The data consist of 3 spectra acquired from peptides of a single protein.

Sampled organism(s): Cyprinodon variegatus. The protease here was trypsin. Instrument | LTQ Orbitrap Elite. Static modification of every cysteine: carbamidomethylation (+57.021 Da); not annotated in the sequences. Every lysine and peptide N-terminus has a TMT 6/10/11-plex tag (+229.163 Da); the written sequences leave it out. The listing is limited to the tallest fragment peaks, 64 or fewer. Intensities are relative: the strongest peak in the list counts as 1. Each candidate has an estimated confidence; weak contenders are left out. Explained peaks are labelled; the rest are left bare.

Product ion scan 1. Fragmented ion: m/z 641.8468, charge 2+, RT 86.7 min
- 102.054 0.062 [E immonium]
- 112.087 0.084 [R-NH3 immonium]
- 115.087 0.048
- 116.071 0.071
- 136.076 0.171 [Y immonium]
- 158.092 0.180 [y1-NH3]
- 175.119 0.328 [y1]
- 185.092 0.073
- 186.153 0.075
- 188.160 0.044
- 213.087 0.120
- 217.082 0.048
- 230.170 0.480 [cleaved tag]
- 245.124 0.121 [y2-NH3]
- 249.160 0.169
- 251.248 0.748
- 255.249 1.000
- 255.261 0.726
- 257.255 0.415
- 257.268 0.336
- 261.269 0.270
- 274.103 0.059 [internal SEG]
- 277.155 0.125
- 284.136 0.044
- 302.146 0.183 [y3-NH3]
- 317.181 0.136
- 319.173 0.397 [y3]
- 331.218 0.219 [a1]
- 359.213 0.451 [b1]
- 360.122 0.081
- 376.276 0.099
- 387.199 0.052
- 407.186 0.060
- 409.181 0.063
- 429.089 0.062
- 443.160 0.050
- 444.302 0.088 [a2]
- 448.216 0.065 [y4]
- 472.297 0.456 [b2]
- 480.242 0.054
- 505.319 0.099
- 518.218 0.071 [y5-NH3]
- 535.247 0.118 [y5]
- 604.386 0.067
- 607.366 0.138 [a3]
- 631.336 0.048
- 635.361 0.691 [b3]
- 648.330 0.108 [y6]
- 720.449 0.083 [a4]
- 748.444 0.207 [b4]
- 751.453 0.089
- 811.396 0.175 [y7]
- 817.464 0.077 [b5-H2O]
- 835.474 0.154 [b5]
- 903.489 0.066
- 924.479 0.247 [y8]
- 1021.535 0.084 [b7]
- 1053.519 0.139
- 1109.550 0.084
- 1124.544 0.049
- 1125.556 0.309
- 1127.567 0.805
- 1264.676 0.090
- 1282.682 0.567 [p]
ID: ELYISEGSR
Confidence: firm

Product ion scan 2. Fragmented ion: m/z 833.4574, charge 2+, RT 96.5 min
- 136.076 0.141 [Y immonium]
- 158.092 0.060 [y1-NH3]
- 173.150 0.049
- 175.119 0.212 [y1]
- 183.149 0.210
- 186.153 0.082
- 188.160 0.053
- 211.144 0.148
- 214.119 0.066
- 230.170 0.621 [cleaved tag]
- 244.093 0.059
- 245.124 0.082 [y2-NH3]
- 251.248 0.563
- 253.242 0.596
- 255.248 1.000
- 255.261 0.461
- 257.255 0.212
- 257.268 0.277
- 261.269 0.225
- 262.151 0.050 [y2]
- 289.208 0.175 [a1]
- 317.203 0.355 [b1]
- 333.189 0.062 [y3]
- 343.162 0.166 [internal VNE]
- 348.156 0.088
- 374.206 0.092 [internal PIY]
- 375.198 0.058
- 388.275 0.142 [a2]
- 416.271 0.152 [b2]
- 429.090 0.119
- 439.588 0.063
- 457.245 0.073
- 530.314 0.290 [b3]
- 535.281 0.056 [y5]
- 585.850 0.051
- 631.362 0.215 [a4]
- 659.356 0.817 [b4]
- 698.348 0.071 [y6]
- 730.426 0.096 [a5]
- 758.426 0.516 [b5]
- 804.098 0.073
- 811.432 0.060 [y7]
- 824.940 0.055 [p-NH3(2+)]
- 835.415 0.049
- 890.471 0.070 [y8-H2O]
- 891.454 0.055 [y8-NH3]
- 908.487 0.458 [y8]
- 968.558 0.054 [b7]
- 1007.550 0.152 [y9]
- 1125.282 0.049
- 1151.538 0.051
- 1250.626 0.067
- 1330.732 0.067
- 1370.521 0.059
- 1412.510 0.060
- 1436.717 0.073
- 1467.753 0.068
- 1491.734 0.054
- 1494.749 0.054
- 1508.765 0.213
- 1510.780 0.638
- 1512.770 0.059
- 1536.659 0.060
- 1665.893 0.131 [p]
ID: SVNEVPIYTTASR
Confidence: firm

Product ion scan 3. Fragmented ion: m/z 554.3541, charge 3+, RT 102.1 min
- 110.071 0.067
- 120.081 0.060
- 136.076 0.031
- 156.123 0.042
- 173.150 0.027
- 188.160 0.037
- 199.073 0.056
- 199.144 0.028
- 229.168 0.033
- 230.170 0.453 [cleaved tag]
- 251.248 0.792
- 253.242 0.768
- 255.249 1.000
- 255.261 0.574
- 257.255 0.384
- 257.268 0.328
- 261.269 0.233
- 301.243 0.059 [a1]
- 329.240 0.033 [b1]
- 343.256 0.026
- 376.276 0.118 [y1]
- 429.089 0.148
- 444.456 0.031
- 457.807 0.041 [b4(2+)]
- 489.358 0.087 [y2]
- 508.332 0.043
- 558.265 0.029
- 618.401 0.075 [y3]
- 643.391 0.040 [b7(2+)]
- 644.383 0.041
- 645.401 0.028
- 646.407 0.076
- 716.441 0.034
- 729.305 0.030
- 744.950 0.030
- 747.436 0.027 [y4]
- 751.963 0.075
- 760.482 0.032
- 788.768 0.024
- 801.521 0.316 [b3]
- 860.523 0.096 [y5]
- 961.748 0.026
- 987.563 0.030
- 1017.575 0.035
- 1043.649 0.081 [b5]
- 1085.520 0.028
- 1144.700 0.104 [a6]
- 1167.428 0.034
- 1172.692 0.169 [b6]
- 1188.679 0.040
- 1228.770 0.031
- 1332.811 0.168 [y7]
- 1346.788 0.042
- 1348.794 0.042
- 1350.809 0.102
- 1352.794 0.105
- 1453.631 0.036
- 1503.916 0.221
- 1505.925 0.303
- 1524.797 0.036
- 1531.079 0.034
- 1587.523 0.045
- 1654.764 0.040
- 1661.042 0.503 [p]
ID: VKDLEELK
Confidence: firm

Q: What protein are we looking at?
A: FinTRIM family, member 82 (A0A3Q2D7F3).

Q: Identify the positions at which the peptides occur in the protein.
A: VKDLEELK (214-221), SVNEVPIYTTASR (359-371), ELYISEGSR (415-423).

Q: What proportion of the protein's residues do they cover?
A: 30 of 573 residues (5%).